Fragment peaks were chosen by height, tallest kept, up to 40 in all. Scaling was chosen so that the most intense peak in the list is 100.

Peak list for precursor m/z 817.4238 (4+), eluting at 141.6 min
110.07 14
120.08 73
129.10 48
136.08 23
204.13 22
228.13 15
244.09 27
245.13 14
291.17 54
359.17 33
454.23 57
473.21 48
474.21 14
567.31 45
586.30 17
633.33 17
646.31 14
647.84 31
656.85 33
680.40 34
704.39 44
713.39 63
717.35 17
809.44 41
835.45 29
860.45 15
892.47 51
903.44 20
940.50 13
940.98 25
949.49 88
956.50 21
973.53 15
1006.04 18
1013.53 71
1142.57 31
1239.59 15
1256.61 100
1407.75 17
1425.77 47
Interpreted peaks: 110.07 = imm. H, 120.08 = imm. F, 129.10 = y1-H2O, 136.08 = imm. Y, 204.13 = y2, 228.13 = NI internal, 244.09 = DQ internal, 245.13 = PF internal, 291.17 = y3, 359.17 = PFN internal, 454.23 = y4, 473.21 = PFNN internal, 567.31 = y5, 586.30 = PFNNI internal, 633.33 = b16+++, 647.84 = b11-H2O++, 656.85 = b11++, 680.40 = y6, 704.39 = b12-H2O++, 713.39 = b12++, 809.44 = y7, 835.45 = b14++, 860.45 = b7, 892.47 = b15++, 940.50 = b16-H2O++, 940.98 = b16-NH3++, 949.49 = b16++, 973.53 = b8, 1006.04 = b17++, 1013.53 = y9, 1142.57 = y10, 1239.59 = y11-NH3, 1256.61 = y11, 1407.75 = b12-H2O, 1425.77 = b12
Candidate sequences:
- KFDLDQLITHTLPFNNINEGFELLYSGK, 0.99
Calculated mass: 3265.6659 Da
Intensity explained: 94%
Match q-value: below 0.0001
Protein match: All-trans-retinol dehydrogenase [NAD(+)] ADH7 (Adh7, Q64437)
Organism: Mus musculus

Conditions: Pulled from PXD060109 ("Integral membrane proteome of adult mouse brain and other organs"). The sample is from Mus musculus. Recorded for this sample: genotype: wild type; material: bladder; extract: integral membrane fraction (carbonate-extracted); time: adult. The proteins underwent trypsin digestion.